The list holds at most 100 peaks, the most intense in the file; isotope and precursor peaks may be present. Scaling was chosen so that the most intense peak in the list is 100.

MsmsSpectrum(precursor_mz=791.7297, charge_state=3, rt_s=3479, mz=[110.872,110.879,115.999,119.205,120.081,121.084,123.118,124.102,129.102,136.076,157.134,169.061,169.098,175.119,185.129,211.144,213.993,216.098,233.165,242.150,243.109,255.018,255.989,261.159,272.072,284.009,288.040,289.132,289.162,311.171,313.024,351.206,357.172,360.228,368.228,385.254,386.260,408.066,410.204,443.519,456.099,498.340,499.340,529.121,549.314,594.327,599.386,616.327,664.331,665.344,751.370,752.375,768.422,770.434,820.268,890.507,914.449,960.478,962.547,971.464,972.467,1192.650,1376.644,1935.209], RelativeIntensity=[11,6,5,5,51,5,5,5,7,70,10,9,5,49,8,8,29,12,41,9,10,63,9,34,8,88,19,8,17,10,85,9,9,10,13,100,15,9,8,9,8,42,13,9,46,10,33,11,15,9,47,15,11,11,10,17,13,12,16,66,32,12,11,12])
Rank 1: FLVLDEADGLLSQGYSDFINR picked at isotope +1
P(correct): 90%
Modified residues: none | Formula: C107H162N26O35 | Protein match: ATP-dependent RNA helicase DDX1 (DDX1, Q92499) | Position in protein: 366-386 | Measured neutral mass: 2372.167 Da (M+1 peak)
Assignments:
175.119 → y1
289.162 → y2
549.314 → y4
664.331 → y5
751.370 → y6
914.449 → y7
971.464 → y8
261.159 → b2
360.228 → b3
960.478 → b9
233.165 → a2
120.081 → immonium F
136.076 → immonium Y
121.084 → immonium F 13C
752.375 → y6 13C
972.467 → y8 13C

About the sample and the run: Species sampled: Homo sapiens. The proteins had been digested by trypsin. The method of fragmentation was HCD.